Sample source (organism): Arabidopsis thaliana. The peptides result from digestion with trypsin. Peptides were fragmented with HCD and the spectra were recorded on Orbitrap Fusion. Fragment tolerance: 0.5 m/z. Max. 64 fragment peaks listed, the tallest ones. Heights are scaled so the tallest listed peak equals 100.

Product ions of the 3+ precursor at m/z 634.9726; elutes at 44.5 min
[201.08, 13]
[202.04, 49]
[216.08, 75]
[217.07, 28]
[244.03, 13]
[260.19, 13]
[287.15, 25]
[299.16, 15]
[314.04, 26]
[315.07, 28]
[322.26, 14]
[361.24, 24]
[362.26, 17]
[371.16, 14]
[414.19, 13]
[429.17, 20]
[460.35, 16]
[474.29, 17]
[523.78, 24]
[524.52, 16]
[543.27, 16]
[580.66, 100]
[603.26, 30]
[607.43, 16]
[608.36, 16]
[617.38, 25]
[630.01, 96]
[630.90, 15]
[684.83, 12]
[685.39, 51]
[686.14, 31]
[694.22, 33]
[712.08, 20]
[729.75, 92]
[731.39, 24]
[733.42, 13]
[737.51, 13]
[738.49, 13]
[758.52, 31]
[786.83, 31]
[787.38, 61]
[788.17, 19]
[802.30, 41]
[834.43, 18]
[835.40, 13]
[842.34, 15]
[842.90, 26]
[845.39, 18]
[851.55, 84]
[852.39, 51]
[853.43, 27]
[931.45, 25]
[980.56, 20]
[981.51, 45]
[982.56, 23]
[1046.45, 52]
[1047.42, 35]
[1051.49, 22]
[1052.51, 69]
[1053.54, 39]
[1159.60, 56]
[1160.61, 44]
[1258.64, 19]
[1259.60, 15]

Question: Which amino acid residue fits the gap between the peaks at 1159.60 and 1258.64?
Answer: The gap amounts to 99.04; the matching residue is valine (V) at residue mass 99.07.

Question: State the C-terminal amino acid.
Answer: It is arginine (R).

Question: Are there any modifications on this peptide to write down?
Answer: No, nothing to report.

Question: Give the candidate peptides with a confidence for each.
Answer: SNEDAQVLDEAKEEAVR
How sure: high, 99%

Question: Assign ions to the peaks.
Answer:
202.04: b2
314.04: b3-NH3
429.17: b8^2+ or b4-NH3
474.29: y4
523.78: y9^2+
580.66: y10^2+
603.26: y5
630.01: y11^2+
684.83: y12-H2O^2+
694.22: y12^2+
729.75: y13^2+
731.39: y6
787.38: y14^2+
802.30: y7
842.34: y15-H2O^2+
851.55: y15^2+
931.45: y8
1046.45: y9
1047.42: y9 iso1
1159.60: y10
1160.61: y10 iso1
1258.64: y11
1259.60: y11 iso1

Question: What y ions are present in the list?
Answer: y4, y5, y6, y7, y8, y9, y10, y11, y12, y13, y14 and y15.

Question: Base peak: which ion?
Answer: The signal at m/z 580.66 corresponds to y10^2+, namely the last 10 residues (LDEAKEEAVR), charge 2+.

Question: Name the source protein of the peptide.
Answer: Eukaryotic translation initiation factor 3 subunit M (F14P3.15, Q8W4A0), residues 209 to 225 (other genes whose proteins hold it: 2).

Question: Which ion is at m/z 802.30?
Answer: At m/z 802.30: y7, corresponding to the last 7 residues (AKEEAVR), charge 1+.